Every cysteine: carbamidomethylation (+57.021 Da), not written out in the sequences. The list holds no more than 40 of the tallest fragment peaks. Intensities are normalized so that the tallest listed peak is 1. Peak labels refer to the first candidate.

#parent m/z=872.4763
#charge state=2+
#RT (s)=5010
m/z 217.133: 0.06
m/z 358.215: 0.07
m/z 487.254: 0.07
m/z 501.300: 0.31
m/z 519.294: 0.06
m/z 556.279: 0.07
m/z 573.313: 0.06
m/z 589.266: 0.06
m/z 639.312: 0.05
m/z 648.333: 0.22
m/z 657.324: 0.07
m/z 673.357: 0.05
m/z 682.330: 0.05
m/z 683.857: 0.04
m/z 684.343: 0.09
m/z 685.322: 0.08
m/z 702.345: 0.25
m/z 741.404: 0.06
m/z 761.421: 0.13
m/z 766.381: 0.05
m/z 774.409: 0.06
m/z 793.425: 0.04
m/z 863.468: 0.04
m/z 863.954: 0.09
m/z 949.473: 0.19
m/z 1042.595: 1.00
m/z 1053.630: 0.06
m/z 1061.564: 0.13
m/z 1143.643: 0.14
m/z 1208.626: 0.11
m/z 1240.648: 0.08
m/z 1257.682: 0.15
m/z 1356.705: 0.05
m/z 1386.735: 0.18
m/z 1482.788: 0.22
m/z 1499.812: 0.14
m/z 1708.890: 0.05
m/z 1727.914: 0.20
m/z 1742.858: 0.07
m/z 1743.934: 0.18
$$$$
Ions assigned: 519.294 y4, 648.333 y5 +E, 761.421 y6 +I, 1042.595 y9 +PAL, 1143.643 y10 +T, 1257.682 y11 +N, 1386.735 y12 +E, 1499.812 y13 +L, 358.215 b3 +MLL, 487.254 b4 +E, 702.345 b6 +NT, 1240.648 y11-NH3, 1482.788 y13-NH3, 741.404 y13-H2O(2+), 684.343 b6-H2O, 685.322 b6-NH3, 1208.626 b11-NH3, 217.133 a2, 863.468 precursor-H2O(2+), 863.954 precursor-NH3(2+), 1743.934 precursor
Candidates, best first: {"MLLENTPALIEMQIK": "99%"}
PTMs: none
Formula: C77H134N18O23S2
Monoisotopic mass: 1742.9311 Da
Precursor mass error: +4.0 ppm
Share of listed intensity explained: 67%
Backbone bonds with an ion: 8 of 14
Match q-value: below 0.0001
Neutral mass: 1742.938 Da

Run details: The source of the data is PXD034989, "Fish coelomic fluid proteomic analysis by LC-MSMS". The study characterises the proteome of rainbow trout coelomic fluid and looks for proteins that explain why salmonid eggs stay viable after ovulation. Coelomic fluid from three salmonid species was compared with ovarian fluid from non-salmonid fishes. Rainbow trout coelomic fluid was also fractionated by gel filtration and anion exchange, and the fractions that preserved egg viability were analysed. The protein sample was treated with trypsin for digestion. Instrument of acquisition: timsTOF Pro.